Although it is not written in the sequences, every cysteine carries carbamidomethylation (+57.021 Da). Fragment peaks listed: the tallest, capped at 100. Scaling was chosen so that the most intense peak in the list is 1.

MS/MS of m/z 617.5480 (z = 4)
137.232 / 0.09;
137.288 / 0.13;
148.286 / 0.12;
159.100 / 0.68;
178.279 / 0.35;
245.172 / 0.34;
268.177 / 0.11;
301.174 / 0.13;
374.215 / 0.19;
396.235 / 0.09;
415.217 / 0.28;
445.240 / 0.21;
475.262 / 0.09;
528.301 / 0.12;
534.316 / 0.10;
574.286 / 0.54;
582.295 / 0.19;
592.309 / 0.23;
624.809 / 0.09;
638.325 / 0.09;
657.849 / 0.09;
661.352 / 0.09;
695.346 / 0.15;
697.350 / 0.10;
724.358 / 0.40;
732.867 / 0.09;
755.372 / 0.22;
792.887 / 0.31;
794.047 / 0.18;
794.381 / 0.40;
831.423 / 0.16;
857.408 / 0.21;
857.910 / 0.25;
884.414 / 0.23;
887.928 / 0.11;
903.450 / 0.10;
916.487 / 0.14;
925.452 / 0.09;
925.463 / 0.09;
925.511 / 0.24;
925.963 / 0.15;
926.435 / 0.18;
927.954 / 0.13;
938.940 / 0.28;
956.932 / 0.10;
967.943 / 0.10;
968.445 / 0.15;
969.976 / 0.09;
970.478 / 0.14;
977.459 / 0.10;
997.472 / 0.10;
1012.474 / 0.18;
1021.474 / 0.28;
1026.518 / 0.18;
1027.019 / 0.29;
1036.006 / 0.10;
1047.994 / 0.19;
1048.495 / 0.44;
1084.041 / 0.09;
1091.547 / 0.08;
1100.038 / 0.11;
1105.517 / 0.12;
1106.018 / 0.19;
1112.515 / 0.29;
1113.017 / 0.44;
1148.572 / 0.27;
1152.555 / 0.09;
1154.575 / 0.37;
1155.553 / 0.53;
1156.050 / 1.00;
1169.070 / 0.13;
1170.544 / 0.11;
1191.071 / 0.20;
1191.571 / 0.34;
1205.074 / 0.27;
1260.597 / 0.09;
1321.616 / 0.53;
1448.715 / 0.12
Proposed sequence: LENAFYEHAQTYYYTEIRR (98%)
Chemical formula: C113H159N29O34
Mass error: +1.0 ppm
Share of listed intensity explained: 44%
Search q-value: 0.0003
Taxon: Mus musculus
Annotated peaks:
| m/z | ion |
|---|---|
| 159.100 | z1 |
| 445.240 | c4 |
| 574.286 | z8²⁺ |
| 592.309 | c5 |
| 624.809 | z9²⁺ |
| 724.358 | z11²⁺ |
| 755.372 | c6 |
| 792.887 | z12²⁺ |
| 857.408 | z13²⁺ |
| 857.910 | z13²⁺ M+1 |
| 884.414 | c7 |
| 938.940 | z14²⁺ |
| 1012.474 | z15²⁺ |
| 1021.474 | c8 |
| 1047.994 | z16²⁺ |
| 1048.495 | z16²⁺ M+1 |
| 1148.572 | z8+H |
| 1155.553 | c18²⁺ |
| 1156.050 | c18²⁺ M+1 |
| 1321.616 | c11 |
| 1448.715 | z11+H |

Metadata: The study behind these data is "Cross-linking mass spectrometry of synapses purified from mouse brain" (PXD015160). Sample source (organism): Mus musculus. Synaptosomes cross-linked with 1 mM DSSO, urea denaturation, DTT/iodoacetamide, Lys-C and trypsin digestion, C18 desalting, SCX fractionation; C18 reversed-phase LC, Orbitrap Fusion CID-MS2-MS3-ETD-MS2. Sample details: material: hippocampal synaptosomes; treatment: DSSO cross-linking. Peptides were generated by digestion with trypsin. Precursors were fragmented using ETD; instrument: LTQ Orbitrap.